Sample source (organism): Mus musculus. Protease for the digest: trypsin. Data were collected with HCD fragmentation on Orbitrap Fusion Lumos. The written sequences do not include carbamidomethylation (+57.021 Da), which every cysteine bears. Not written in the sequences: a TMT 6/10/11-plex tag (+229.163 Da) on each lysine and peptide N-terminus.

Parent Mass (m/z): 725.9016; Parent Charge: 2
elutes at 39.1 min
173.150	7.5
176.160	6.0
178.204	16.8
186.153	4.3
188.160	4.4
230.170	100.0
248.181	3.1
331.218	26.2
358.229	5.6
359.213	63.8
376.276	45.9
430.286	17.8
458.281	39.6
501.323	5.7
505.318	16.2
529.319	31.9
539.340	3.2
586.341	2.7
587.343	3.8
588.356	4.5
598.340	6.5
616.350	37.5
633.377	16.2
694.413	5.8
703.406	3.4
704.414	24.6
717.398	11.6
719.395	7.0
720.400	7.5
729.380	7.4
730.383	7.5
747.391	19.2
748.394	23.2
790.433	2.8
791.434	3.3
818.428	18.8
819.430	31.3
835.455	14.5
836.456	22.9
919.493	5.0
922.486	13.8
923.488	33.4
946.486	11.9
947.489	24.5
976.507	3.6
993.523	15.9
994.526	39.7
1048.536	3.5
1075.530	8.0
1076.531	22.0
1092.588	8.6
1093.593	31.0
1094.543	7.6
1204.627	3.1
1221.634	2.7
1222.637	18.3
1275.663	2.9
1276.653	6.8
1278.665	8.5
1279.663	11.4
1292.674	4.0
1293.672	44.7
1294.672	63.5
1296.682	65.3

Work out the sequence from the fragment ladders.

The precursor is at m/z 725.9016, its charge is 2+, and its neutral mass is 1449.789 Da.

y fragments, read from the C-terminus, starting with one water and one proton (19.018):
y1 376.276: +357.258 = K(+229.16)
y2 505.318: +129.042 = E
y3 633.377: +128.059 = Q
y4 704.414: +71.037 = A
y5 835.455: +131.041 = M
y6 922.486: +87.031 = S
y7 993.523: +71.037 = A
y8 1092.588: +99.065 = V
End of the y ladder to MH+: 358.21 = E with the terminal +229.16

We read the b series from the N-terminus, starting from a proton (1.007):
b1 359.213: +358.206 = E with the terminal +229.16
b2 458.281: +99.068 = V
b3 529.319: +71.038 = A
b4 616.350: +87.031 = S
b5 747.391: +131.041 = M
b6 818.428: +71.037 = A
b7 946.486: +128.058 = Q
b8 1075.530: +129.044 = E
Between the last b ion and the whole peptide (MH+ - H2O): 357.26 = K(+229.16)

With a calculated mass of 1449.790 Da, EVASMAQEK is the matched peptide.

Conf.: almost certain, 99%
Fragment ions:
| m/z | ion |
|---|---|
| 376.276 | y1 |
| 505.318 | y2 |
| 633.377 | y3 |
| 704.414 | y4 |
| 835.455 | y5 |
| 922.486 | y6 |
| 993.523 | y7 |
| 1092.588 | y8 |
| 359.213 | b1 |
| 458.281 | b2 |
| 529.319 | b3 |
| 616.350 | b4 |
| 747.391 | b5 |
| 818.428 | b6 |
| 946.486 | b7 |
| 1075.530 | b8 |
| 598.340 | b4-H2O |
| 729.380 | b5-H2O |
| 331.218 | a1 |
| 430.286 | a2 |
| 501.323 | a3 |
| 588.356 | a4 |
| 719.395 | a5 |
| 790.433 | a6 |
| 230.170 | tag ion |